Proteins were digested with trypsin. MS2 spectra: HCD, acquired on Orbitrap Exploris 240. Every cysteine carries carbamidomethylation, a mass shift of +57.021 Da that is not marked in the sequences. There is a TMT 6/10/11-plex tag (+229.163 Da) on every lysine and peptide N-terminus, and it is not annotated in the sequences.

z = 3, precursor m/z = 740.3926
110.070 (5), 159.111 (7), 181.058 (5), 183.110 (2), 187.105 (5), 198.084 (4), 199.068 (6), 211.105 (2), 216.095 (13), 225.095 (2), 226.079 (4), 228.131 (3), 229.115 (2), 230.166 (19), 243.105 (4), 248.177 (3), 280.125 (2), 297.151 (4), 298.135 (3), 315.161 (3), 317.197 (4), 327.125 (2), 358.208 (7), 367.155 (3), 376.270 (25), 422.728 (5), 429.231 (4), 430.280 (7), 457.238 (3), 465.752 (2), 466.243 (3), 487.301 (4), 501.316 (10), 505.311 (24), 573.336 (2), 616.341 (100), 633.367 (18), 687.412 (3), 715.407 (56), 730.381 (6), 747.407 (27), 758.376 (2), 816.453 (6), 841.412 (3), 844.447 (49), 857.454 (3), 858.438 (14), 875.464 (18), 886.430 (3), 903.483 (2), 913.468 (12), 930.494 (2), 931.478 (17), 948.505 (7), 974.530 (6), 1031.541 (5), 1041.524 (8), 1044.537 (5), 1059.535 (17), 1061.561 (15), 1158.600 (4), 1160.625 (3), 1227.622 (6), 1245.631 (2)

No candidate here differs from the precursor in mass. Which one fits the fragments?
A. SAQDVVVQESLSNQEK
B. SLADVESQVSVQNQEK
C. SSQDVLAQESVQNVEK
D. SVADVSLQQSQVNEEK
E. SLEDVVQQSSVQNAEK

The answer is B. Matching b and y ions: 6 for A, 18 for B, 5 for C, 4 for D and 4 for E.

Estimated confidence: very high
Ion assignments:
616.341 → b4
715.407 → b5
844.447 → b6
747.407 → y4
376.270 → y1
505.311 → y2
230.166 → whole tag
875.464 → y5
633.367 → y3
931.478 → b7
1059.535 → b8
1061.561 → y7
858.438 → y5-NH3
216.095 → internal SQ
913.468 → b7-H2O
501.316 → b3
1041.524 → b8-H2O
430.280 → b2
159.111 → internal VS-CO
974.530 → y6
730.381 → y4-NH3
1227.622 → b10-H2O
816.453 → a6
187.105 → internal VS
1044.537 → y7-NH3
1031.541 → a8
243.105 → internal QN
1158.600 → b9
429.231 → y5-H2O(2+)
317.197 → b1
198.084 → internal SQ-H2O
487.301 → y2-H2O
297.151 → internal SQV-H2O
315.161 → internal SQV
1160.625 → y8
228.131 → internal QV
857.454 → y5-H2O
687.412 → a5
903.483 → a7
1245.631 → b10
229.115 → internal VE
211.105 → internal VE-H2O